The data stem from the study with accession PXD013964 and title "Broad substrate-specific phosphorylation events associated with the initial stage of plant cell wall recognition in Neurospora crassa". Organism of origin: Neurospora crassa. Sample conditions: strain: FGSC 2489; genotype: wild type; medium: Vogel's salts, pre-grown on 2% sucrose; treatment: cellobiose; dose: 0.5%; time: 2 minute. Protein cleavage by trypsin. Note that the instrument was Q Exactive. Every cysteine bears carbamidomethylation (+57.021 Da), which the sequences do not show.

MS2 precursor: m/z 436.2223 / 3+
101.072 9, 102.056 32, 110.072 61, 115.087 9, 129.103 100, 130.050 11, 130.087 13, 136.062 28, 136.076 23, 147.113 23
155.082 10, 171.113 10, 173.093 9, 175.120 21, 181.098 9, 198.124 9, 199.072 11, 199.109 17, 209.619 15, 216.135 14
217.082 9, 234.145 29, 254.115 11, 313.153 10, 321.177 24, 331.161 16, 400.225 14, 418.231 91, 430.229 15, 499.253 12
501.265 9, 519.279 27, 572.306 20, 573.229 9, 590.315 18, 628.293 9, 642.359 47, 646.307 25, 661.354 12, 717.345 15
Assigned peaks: 147.113 [y(1) +K], 234.145 [y(2) +S], 321.177 [y(3) +S], 418.231 [y(4) +P], 209.619 [y(4)^2], 519.279 [y(5) +T], 590.315 [y(6) +A], 661.354 [y(7) +A], 216.135 [b(2) +KS], 331.161 [b(3) +D], 430.229 [b(4) +V], 646.307 [b(6) +SE], 717.345 [b(7) +A], 129.103 [y(1)-H2O], 130.087 [y(1)-NH3], 400.225 [y(4)-H2O], 501.265 [y(5)-H2O], 572.306 [y(6)-H2O], 198.124 [b(2)-H2O], 199.109 [b(2)-NH3], 313.153 [b(3)-H2O], 499.253 [b(5)-H2O], 628.293 [b(6)-H2O], 155.082 [int(AT-H2O)], 173.093 [int(AT)], 199.072 [int(SE-H2O)], 217.082 [int(SE)], 102.056 [E immonium]
Likeliest peptide: KSDVSEAATPSSK (0.99)
Molecular formula: C53H91N15O23; Calculated mass: 1305.6412 Da; Precursor mass error: +2.9 ppm; Share of listed intensity explained: 71%; Bonds covered: 10 of 12; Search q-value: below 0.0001; Source protein: Uncharacterized protein (NCU01145, V5IMU8); Residues whose order the peaks leave open: K1-S2, S5-E6